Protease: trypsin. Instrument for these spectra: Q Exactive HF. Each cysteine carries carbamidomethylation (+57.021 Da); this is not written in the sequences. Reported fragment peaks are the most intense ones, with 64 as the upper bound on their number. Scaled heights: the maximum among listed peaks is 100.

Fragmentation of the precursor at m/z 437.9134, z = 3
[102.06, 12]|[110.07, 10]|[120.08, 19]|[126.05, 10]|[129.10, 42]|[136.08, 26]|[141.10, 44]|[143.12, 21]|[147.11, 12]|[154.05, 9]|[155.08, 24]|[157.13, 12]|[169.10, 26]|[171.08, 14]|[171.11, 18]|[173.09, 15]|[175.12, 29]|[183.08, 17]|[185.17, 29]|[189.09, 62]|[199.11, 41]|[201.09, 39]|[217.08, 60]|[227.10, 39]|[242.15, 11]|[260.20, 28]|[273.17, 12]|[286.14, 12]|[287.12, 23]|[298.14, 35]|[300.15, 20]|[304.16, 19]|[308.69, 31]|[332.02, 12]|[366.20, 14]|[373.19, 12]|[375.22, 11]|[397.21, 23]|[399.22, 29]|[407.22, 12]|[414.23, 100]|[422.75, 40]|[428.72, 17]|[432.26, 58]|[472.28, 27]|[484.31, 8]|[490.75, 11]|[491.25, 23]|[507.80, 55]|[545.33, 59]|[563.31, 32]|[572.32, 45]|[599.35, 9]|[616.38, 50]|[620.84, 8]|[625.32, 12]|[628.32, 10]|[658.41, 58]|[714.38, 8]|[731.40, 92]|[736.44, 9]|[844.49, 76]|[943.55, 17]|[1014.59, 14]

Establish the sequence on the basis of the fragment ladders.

Precursor record: m/z 437.9134 | charge 3+ | neutral mass 1310.718 Da.

y ions read from the C-terminal end; the starting point is water plus a proton (19.018):
y1 175.12: +156.10 = R
y2 304.16: +129.04 = E
y3 432.26: +128.10 = K
y4 545.33: +113.07 = L/I
y5 616.38: +71.05 = A
y6 731.40: +115.02 = D
y7 844.49: +113.09 = L/I
y8 943.55: +99.06 = V
y9 1014.59: +71.04 = A
Last y -> MH+ (whole peptide): 297.14 = a gap (residues unknown)

b series, read from the N-terminus, starting from a proton (1.007):
b2 169.10: +168.09 = a gap consistent with A + P
b3 298.14: +129.04 = E

These steps get as far as <168.09>EAVLDALKER, leaving the gaps open. L is written for L/I.

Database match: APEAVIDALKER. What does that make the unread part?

AP weighs 168.090, for the gap of 168.09.
The whole peptide comes to 1310.719 Da, against 1310.718 measured.

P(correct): 99%
Peak identities:
ion	m/z
y1	175.12
y2	304.16
y3	432.26
y4	545.33
y4++	273.17
y5	616.38
y5++	308.69
y6	731.40
y6++	366.20
y7	844.49
y7++	422.75
y8	943.55
y8++	472.28
y9	1014.59
y9++	507.80
y10++	572.32
y11++	620.84
b2	169.10
b3	298.14
y5-NH3	599.35
y6-NH3	714.38
y7-NH3++	414.23
b6-H2O	563.31
a2	141.10
int AV-CO	143.12
int AV	171.11
int EA-CO	173.09
int EA-H2O	183.08
int PE-CO	199.11
int EA	201.09
int PE	227.10
int EAV	300.15
int PEAV	397.21
int AVID	399.22
int PEAVID	625.32
Imm-E	102.06